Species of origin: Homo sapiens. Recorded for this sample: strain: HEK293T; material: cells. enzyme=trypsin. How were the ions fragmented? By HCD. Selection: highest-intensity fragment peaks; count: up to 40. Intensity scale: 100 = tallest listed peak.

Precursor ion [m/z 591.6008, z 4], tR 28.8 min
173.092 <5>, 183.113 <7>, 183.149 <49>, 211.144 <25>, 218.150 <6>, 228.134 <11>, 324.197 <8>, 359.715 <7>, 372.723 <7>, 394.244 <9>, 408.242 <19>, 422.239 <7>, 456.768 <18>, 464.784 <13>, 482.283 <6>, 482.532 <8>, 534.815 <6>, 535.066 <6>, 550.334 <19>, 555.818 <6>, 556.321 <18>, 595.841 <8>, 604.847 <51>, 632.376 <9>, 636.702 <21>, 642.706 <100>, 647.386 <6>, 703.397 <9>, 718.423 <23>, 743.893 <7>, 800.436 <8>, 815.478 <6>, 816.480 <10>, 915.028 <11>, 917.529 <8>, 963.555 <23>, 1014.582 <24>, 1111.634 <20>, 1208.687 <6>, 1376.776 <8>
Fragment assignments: 183.15 internal-PL-CO | 211.14 internal-PL | 218.15 y2 | 228.13 b3 | 394.24 internal-KPAP | 422.24 internal-LPPN | 534.82 y20⁴⁺ | 535.07 y20⁴⁺ iso1 | 550.33 internal-PPNLK | 556.32 y10²⁺ | 595.84 y11-H2O²⁺ | 604.85 y11²⁺ | 632.38 b7 | 642.71 y18³⁺ | 647.39 internal-PPNLKP | 703.40 y6 | 816.48 y7 | 915.03 y17²⁺ | 917.53 y8 | 963.56 y18²⁺ | 1014.58 y9 | 1111.63 y10 | 1208.69 y11 | 1376.78 y13
Proposed sequence: AGVPLPPNLKPAPPPTIEEKVAK (99%)
Modified residues: none; Chemical formula: C110H183N27O30; Precursor mass error: +4.9 ppm; Share of listed intensity explained: 73%; Source protein: Protein SON (SON, P18583); Location: 2073-2095; Stretches of unproven order: A1-V3, P4-L5, N8-K10, P11-A12, E18-V21, A22-K23